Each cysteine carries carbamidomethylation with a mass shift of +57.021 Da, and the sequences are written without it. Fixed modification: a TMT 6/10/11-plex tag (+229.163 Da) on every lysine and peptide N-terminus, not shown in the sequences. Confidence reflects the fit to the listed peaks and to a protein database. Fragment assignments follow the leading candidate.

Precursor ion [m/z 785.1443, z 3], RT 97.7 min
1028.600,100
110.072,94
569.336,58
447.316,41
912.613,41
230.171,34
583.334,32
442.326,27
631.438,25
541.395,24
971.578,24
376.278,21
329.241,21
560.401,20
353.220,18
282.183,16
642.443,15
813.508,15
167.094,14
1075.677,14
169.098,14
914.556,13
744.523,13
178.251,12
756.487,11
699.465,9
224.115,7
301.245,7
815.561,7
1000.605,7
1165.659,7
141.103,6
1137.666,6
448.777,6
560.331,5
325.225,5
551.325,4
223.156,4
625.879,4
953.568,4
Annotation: 376.278 y1 | 447.316 y2 | 560.401 y3 | 631.438 y4 | 744.523 y5 | 815.561 y6 | 912.613 y7 | 1075.677 y8 | 329.241 b1 | 442.326 b2 | 541.395 b3 | 642.443 b4 | 699.465 b5 | 756.487 b6 | 813.508 b7 | 914.556 b8 | 971.578 b9 | 1028.600 b10 | 1165.659 b11 | 583.334 b11++ | 953.568 b9-H2O | 301.245 a1 | 1000.605 a10 | 1137.666 a11 | 141.103 internal PA-CO | 169.098 internal PA | 282.183 internal PAL | 353.220 internal PALA | 110.072 immonium H | 230.171 intact tag
Call: VIVTGGGTGGHIYPALAIAK, near certain
Modifications: only the fixed ones | Matched intensity: 85% | Bonds covered: 19 of 19 | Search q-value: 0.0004 | Taxon: Desulfitobacterium hafniense | Measured neutral mass: 2352.411 Da | Order not shown by the fragments: none

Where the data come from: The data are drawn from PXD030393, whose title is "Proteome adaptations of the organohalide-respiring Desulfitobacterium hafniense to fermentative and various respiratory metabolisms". organism=Desulfitobacterium hafniense DCB-2. The protease here was trypsin. Peptides were fragmented with HCD and the spectra were recorded on Orbitrap Fusion Lumos.